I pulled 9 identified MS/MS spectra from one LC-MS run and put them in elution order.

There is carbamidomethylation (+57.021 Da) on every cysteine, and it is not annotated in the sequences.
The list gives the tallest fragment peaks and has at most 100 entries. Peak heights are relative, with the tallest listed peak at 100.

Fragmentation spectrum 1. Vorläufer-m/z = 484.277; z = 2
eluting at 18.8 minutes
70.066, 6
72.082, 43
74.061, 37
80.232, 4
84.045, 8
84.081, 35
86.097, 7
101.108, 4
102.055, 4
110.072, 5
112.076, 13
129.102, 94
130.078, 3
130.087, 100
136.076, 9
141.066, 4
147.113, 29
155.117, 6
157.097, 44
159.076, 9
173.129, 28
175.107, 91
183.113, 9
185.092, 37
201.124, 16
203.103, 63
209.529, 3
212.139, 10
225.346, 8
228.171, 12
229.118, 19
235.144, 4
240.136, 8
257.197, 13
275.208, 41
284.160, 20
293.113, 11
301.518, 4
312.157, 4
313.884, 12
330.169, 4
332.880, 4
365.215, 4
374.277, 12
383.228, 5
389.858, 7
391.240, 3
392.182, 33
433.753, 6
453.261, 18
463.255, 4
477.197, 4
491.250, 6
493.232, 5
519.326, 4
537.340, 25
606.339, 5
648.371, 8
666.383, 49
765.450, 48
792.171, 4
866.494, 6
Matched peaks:
* 147.113 = y1 +K
* 275.208 = y2 +K
* 374.277 = y3 +V
* 537.340 = y4 +Y
* 666.383 = y5 +E
* 765.450 = y6 +V
* 383.228 = y6²⁺
* 866.494 = y7 +T
* 433.753 = y7²⁺
* 203.103 = b2 +TT
* 129.102 = y1-H2O
* 130.087 = y1-NH3
* 257.197 = y2-H2O
* 519.326 = y4-H2O
* 648.371 = y5-H2O
* 185.092 = b2-H2O
* 284.160 = b3-H2O
* 74.061 = a1
* 175.107 = a2
* 173.129 = internal TV-CO
* 183.113 = internal TV-H2O
* 201.124 = internal TV
* 228.171 = internal VK
* 229.118 = internal VE
* 293.113 = internal EY
* 312.157 = internal TVE-H2O
* 330.169 = internal TVE
* 392.182 = internal VEY
* 491.250 = internal VEYV
* 493.232 = internal TVEY
* 72.082 = immonium V
* 84.045 = immonium E-H2O
* 84.081 = immonium K-NH3
* 101.108 = immonium K
* 102.055 = immonium E
* 136.076 = immonium Y
Candidate peptides: {"TTVEYVKK": "99%"}
Monoisotopic mass: 966.5386 Da | Matched intensity: 82% | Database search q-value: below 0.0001 | Order taken from the database: none

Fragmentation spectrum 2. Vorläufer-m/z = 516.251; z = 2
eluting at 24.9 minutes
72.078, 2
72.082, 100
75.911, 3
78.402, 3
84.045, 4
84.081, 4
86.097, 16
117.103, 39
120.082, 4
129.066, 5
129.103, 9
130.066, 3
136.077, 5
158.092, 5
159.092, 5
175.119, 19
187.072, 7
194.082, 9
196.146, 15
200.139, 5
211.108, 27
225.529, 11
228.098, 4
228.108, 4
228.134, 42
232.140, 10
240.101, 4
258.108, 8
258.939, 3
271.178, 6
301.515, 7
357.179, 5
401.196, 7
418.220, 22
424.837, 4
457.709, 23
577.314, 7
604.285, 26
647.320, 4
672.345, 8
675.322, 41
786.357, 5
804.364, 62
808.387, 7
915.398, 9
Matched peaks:
* 175.119 = y1 +R
* 232.140 = y2 +G
* 418.220 = y3 +W
* 604.285 = y5 +GE
* 675.322 = y6 +A
* 804.364 = y7 +E
* 228.134 = b2 +VQ
* 357.179 = b3 +E
* 158.092 = y1-NH3
* 401.196 = y3-NH3
* 786.357 = y7-H2O
* 915.398 = y8-NH3
* 457.709 = y8-H2O²⁺
* 211.108 = b2-NH3
* 200.139 = a2
* 129.066 = internal AG
* 187.072 = internal GE
* 258.108 = internal QE
* 72.082 = immonium V
* 84.045 = immonium E-H2O
* 159.092 = immonium W
Candidate peptides: {"VQEAGEWGR": "99%"}
Monoisotopic mass: 1030.4832 Da | Matched intensity: 71% | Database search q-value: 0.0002 | Order taken from the database: V1-Q2, G5-E6

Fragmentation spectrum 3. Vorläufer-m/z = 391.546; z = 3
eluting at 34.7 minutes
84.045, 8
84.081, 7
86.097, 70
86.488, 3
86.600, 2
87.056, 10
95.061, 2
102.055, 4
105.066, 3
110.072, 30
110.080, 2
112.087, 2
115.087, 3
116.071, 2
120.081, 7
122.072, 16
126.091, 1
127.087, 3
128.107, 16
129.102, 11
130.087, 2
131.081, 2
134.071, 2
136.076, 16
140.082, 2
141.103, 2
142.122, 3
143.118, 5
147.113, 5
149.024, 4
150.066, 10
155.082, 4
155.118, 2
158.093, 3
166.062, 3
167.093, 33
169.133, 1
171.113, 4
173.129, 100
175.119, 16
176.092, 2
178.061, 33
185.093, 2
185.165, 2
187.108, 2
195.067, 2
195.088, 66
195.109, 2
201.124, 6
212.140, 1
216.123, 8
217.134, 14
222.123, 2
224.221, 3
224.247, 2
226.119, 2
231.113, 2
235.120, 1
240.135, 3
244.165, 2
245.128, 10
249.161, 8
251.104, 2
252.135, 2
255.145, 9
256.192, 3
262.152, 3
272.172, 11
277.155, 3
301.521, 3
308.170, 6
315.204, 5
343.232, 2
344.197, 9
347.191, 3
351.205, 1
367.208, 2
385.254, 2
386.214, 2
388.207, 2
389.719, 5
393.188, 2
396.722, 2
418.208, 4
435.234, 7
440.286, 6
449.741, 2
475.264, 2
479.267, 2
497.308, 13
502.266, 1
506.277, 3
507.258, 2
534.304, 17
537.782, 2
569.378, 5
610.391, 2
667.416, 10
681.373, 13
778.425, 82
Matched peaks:
* 175.119 = y1 +R
* 272.172 = y2 +P
* 435.234 = y3 +Y
* 534.304 = y4 +V
* 681.373 = y5 +F
* 778.425 = y6 +P
* 389.719 = y6²⁺
* 201.124 = b2 +SI
* 158.093 = y1-NH3
* 255.145 = y2-NH3
* 418.208 = y3-NH3
* 240.135 = b3-H2O
* 173.129 = a2
* 143.118 = internal IG-CO
* 167.093 = internal GH-CO
* 171.113 = internal IG
* 195.088 = internal GH
* 217.134 = internal PF-CO
* 235.120 = internal HP
* 245.128 = internal PF
* 308.170 = internal IGH
* 344.197 = internal PFV
* 507.258 = internal PFVY
* 86.097 = immonium L/I
* 110.072 = immonium H
* 112.087 = immonium R-NH3
* 120.081 = immonium F
* 136.076 = immonium Y
Candidate peptides: {"SIGHPFVYPR": "99%"}
Monoisotopic mass: 1171.6138 Da | Matched intensity: 65% | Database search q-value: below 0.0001 | Order taken from the database: S1-I2, G3-H4

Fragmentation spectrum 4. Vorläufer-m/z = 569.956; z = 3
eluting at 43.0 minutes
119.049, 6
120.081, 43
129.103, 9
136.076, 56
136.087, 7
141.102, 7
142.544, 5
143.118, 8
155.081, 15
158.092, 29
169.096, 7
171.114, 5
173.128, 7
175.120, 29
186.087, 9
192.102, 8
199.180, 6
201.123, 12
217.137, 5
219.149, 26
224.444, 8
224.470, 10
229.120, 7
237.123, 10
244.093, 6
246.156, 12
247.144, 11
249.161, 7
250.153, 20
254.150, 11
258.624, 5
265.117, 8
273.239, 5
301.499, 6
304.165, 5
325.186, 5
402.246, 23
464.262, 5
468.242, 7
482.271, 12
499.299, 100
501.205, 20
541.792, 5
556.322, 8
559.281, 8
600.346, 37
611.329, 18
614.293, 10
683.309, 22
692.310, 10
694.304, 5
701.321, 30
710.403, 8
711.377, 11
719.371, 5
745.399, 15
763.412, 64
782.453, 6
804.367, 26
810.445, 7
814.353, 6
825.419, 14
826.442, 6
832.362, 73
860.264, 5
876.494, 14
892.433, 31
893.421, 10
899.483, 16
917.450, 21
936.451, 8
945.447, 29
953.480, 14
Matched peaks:
* 175.120 = y1 +R
* 246.156 = y2 +A
* 402.246 = y4 +GV
* 499.299 = y5 +P
* 250.153 = y5²⁺
* 600.346 = y6 +T
* 763.412 = y7 +Y
* 876.494 = y8 +I
* 501.205 = b4
* 614.293 = b5 +L
* 701.321 = b6 +S
* 832.362 = b7 +M
* 945.447 = b8 +I
* 158.092 = y1-NH3
* 482.271 = y5-NH3
* 745.399 = y7-H2O
* 683.309 = b6-H2O
* 814.353 = b7-H2O
* 804.367 = a7
* 917.450 = a8
* 143.118 = internal VA-CO
* 155.081 = internal PG
* 171.114 = internal VA
* 173.128 = internal LS-CO
* 201.123 = internal LS
* 229.120 = internal DL
* 237.123 = internal YT-CO
* 254.150 = internal PGV
* 265.117 = internal YT
* 325.186 = internal PGVA
* 136.076 = immonium Y
Candidate peptides: {"NRDDLSMIYTPGVAR": "99%"}
Monoisotopic mass: 1706.8410 Da | Matched intensity: 64% | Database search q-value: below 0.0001 | Order taken from the database: N1-D4, G12-V13

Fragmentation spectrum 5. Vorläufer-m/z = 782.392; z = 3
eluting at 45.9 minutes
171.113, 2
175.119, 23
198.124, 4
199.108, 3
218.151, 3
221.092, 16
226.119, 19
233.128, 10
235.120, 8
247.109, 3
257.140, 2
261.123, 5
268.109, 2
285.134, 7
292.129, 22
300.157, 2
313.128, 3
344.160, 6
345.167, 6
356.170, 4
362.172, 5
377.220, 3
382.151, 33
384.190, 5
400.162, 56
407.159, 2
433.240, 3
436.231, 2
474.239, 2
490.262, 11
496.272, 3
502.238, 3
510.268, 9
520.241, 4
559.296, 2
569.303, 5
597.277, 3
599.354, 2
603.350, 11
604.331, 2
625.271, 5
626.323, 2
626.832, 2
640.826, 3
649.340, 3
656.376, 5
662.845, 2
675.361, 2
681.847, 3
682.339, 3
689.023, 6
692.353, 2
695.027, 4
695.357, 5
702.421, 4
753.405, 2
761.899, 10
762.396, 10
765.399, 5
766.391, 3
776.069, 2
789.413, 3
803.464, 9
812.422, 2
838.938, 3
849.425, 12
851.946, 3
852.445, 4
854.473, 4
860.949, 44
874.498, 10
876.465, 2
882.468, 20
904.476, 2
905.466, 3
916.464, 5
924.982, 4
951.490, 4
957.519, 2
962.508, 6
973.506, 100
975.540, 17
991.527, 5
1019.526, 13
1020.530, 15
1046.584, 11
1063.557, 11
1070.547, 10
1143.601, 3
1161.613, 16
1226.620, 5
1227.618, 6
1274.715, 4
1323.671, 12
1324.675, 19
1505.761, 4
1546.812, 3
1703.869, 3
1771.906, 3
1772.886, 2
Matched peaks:
* 175.119 = y1 +R
* 569.303 = y5
* 1070.547 = y9
* 649.340 = y11²⁺ +AR
* 761.899 = y14²⁺ +PGA
* 812.422 = y15²⁺ +T
* 860.949 = y16²⁺ +P
* 924.982 = y17²⁺ +Q
* 695.027 = y19³⁺ +HP
* 400.162 = b3 +DFH
* 625.271 = b5 +PQ
* 384.190 = y3-NH3
* 640.826 = y11-NH3²⁺
* 1505.761 = y14-NH3
* 1703.869 = y16-NH3
* 851.946 = y16-H2O²⁺
* 852.445 = y16-NH3²⁺
* 916.464 = y17-NH3²⁺
* 382.151 = b3-H2O
* 597.277 = a5
* 171.113 = internal PT-CO
* 198.124 = internal PQ-CO
* 199.108 = internal PT
* 226.119 = internal PQ
* 235.120 = internal HP
* 257.140 = internal FH-CO
* 285.134 = internal FH
* 695.357 = y19³⁺ 13C
* 762.396 = y14²⁺ 13C
Candidate peptides: {"DFHPQPTPGAARPWAFPAPER": "99%"}
Monoisotopic mass: 2344.1501 Da | Matched intensity: 36% | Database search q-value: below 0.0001 | Order taken from the database: D1-F2, P8-A10, A11-R12, P13-F16, P17-E20

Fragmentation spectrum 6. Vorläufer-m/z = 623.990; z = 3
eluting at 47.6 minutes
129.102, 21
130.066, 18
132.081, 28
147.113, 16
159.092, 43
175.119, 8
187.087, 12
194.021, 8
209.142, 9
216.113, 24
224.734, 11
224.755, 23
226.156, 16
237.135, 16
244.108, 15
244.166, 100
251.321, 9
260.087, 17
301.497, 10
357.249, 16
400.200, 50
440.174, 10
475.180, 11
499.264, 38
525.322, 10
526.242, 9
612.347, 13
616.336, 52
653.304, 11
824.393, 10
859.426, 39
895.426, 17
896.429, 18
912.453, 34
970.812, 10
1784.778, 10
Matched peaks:
* 147.113 = y1 +K
* 244.166 = y2 +P
* 357.249 = y3 +L
* 616.336 = y6 +SGD
* 859.426 = y8 +GW
* 400.200 = b3 +YVH
* 499.264 = b4 +V
* 612.347 = b5 +I
* 912.453 = b9
* 129.102 = y1-H2O
* 226.156 = y2-H2O
* 209.142 = internal VH-CO
* 216.113 = internal GW-CO
* 237.135 = internal VH
* 244.108 = internal GW
* 260.087 = internal SGD
* 159.092 = immonium W
Candidate peptides: {"YVHVIADGGVGWSGDLPK": "99%"}
Monoisotopic mass: 1868.9421 Da | Matched intensity: 68% | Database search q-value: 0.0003 | Order taken from the database: Y1-H3, A6-G9, G11-W12, S13-D15

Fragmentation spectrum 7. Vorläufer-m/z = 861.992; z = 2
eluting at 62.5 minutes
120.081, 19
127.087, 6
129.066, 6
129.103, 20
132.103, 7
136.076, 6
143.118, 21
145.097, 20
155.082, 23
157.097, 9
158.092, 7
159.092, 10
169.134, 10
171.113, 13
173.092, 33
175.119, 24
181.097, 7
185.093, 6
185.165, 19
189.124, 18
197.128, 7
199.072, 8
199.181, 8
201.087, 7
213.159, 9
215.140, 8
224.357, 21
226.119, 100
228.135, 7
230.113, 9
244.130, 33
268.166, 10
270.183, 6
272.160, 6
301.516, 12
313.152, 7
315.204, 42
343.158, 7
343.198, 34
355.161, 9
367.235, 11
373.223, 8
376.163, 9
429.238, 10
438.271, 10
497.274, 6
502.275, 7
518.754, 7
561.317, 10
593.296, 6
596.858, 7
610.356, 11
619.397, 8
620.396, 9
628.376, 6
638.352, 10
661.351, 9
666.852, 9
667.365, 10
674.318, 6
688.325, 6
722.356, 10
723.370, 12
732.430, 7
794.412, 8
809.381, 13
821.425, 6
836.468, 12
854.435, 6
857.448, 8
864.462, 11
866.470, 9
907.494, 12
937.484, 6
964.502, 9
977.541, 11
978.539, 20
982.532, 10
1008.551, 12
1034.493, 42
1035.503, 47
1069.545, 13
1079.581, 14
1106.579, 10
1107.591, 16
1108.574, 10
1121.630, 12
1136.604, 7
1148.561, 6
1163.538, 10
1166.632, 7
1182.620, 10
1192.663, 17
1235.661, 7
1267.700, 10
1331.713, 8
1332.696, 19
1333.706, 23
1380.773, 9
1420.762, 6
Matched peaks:
* 132.103 = y1 +L
* 189.124 = y2 +G
* 854.435 = y9
* 982.532 = y10 +K
* 1267.700 = y13 +TAI
* 1380.773 = y14 +L
* 173.092 = b2 +AT
* 244.130 = b3 +A
* 343.198 = b4 +V
* 628.376 = b7 +LTA
* 1121.630 = b11
* 561.317 = b11²⁺
* 171.113 = y2-H2O
* 155.082 = b2-H2O
* 226.119 = b3-H2O
* 438.271 = b5-H2O
* 610.356 = b7-H2O
* 145.097 = a2
* 315.204 = a4
* 230.113 = internal SAA
* 272.160 = internal TAV
Candidate peptides: {"ATAVLTAIKHDLSAAAGL": "99%"}
Monoisotopic mass: 1721.9676 Da | Matched intensity: 33% | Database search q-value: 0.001 | Order taken from the database: A1-T2, T6-A7, H10-D11, L12-A16

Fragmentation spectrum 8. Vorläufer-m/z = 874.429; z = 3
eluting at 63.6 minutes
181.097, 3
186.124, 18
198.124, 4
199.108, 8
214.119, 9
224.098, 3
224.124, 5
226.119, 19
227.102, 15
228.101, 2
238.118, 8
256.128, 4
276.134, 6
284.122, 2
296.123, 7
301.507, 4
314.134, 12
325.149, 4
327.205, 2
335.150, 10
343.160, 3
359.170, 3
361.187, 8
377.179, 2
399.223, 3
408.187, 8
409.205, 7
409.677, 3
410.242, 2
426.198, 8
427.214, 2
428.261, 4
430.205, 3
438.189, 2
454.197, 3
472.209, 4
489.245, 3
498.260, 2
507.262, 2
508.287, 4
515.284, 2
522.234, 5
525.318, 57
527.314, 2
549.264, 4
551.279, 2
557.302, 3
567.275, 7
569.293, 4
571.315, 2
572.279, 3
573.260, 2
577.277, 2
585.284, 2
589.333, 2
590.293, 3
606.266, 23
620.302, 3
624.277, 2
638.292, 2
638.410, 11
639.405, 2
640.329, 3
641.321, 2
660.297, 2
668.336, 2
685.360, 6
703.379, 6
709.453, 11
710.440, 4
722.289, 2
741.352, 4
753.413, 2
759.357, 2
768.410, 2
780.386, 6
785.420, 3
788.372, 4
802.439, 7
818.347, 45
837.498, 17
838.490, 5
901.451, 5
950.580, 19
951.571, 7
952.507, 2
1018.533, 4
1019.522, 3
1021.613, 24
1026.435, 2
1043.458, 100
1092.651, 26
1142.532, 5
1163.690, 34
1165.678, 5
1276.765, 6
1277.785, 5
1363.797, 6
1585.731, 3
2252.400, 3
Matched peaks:
* 335.150 = y2 +CR
* 606.266 = y5 +AAE
* 818.347 = y7 +PD
* 409.677 = y7²⁺
* 1043.458 = y9 +PQ
* 522.234 = y9²⁺
* 1142.532 = y10 +V
* 1585.731 = y15
* 214.119 = b2 +NV
* 361.187 = b3 +F
* 489.245 = b4 +Q
* 590.293 = b5 +T
* 703.379 = b6 +L
* 802.439 = b7 +V
* 1026.435 = y9-NH3
* 572.279 = b5-H2O
* 785.420 = b7-NH3
* 1018.533 = b9-H2O
* 1019.522 = b9-NH3
* 186.124 = a2
* 238.118 = internal PTG-H2O
* 256.128 = internal PTG
* 284.122 = internal PDA
* 343.160 = internal PTGS
* 359.170 = internal FQT-H2O
* 377.179 = internal FQT
Candidate peptides: {"NVFQTLVSFPTGSTVPQPDAAECR": "99%"}
Monoisotopic mass: 2620.2592 Da | Matched intensity: 37% | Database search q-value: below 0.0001 | Order taken from the database: N1-V2, S8-F9, P10-T14, P16-Q17, P18-D19, A20-E22, C23-R24

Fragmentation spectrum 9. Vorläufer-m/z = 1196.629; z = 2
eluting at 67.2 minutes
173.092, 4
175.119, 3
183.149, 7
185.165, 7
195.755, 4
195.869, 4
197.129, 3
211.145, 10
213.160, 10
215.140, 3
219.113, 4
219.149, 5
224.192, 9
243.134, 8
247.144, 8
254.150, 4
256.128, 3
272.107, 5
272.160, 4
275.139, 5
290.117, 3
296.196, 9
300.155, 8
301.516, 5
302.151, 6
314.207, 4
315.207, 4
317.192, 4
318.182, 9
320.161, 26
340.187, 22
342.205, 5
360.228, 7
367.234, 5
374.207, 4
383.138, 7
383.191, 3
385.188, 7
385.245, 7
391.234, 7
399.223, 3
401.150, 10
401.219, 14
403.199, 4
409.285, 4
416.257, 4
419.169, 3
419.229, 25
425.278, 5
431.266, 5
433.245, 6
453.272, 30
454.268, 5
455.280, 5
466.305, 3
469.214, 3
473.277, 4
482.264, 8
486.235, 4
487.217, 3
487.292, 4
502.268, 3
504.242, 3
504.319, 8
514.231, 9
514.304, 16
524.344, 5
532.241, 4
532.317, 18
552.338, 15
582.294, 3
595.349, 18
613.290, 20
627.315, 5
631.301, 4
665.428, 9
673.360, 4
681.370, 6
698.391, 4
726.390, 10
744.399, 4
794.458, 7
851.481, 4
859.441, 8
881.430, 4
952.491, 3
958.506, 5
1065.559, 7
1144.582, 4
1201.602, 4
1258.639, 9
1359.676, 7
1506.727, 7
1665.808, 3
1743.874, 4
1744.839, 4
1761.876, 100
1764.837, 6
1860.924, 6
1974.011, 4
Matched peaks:
* 175.119 = y1 +R
* 317.192 = y3 +AA
* 416.257 = y4 +V
* 673.360 = y6 +QE
* 859.441 = y7 +W
* 958.506 = y8 +V
* 1144.582 = y9 +W
* 1201.602 = y10 +G
* 1258.639 = y11 +G
* 1359.676 = y12 +T
* 1506.727 = y13 +F
* 1761.876 = y16 +PGT
* 881.430 = y16²⁺
* 1860.924 = y17 +V
* 1974.011 = y18 +L
* 173.092 = b2 +TA
* 320.161 = b3 +F
* 419.229 = b4 +V
* 532.317 = b5 +L
* 1743.874 = y16-H2O
* 1744.839 = y16-NH3
* 302.151 = b3-H2O
* 401.219 = b4-H2O
* 514.304 = b5-H2O
* 391.234 = a4
* 504.319 = a5
* 254.150 = internal VPG
* 256.128 = internal PGT
* 300.155 = internal EVA
* 318.182 = internal AFV
* 360.228 = internal FVL
* 367.234 = internal LVPG
* 403.199 = internal PGTF
* 431.266 = internal AFVL
* 504.242 = internal PGTFT
Candidate peptides: {"TAFVLVPGTFTGGWVWQEVAAR": "99%"}
Monoisotopic mass: 2391.2376 Da | Matched intensity: 45% | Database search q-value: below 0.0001 | Order taken from the database: T1-A2, P7-T9, Q17-E18

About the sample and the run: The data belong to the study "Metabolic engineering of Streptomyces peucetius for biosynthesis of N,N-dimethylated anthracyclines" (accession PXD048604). Sampled organism(s): Streptomyces peucetius subsp. caesius. Cleavage enzyme: trypsin. Peptides were fragmented with HCD and the spectra were recorded on Q Exactive HF.